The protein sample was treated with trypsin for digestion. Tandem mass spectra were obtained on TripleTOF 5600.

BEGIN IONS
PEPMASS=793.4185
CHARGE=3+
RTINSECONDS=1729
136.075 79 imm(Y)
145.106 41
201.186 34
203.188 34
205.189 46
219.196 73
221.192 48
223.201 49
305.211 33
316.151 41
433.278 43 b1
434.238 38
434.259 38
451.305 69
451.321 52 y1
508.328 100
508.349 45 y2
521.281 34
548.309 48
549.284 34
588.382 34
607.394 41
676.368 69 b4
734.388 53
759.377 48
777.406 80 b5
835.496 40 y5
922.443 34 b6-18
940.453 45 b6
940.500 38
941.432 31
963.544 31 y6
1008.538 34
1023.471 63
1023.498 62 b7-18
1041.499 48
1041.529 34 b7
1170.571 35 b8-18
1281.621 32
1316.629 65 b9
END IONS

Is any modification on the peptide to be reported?
Yes; an iTRAQ 8-plex tag on the N-terminus and an iTRAQ 8-plex tag on K16.

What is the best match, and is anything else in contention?
1. [iTRAQ8plex]-QDAGTYTFQVQNNVGK[iTRAQ8plex]: confident, 99%

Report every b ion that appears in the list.
b1, b4, b5, b6, b7 and b9.

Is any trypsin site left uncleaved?
No missed sites.

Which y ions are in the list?
y1, y2, y5 and y6.

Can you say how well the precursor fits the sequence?
That is an error of -6.3 ppm, since the calculated m/z is 793.4235.